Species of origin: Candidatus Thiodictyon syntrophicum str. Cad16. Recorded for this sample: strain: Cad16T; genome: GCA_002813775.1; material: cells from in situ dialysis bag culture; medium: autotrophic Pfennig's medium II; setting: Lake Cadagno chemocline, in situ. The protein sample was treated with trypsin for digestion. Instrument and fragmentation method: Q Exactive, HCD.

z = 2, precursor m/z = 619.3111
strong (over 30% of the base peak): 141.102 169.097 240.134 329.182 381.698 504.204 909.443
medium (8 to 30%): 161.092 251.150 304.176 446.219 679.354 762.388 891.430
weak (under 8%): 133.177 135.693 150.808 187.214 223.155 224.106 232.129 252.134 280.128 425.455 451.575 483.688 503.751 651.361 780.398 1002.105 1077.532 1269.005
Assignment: HLAGTQATEPAAA (99%)
Modified residues: none
Precursor error: -1.8 ppm
Share of listed intensity explained: 85%
Backbone bonds with an ion: 6 of 12
Protein: Glycogen synthase (glgA, A0A2K8U6P6)
Precursor neutral mass: 1236.608 Da
Fragment assignments: 161.09 (y(2)) | 232.13 (y(3)) | 329.18 (y(4)) | 251.15 (b(2)) | 679.35 (b(7)) | 780.40 (b(8)) | 909.44 (b(9)) | 503.75 (b(10)++) | 1077.53 (b(11)) | 304.18 (b(3)-H2O) | 762.39 (b(8)-H2O) | 381.70 (b(8)-H2O++) | 891.43 (b(9)-H2O) | 446.22 (b(9)-H2O++) | 223.16 (a(2)) | 651.36 (a(7)) | 141.10 (internal-PA-CO) | 169.10 (internal-PA) | 240.13 (internal-PAA)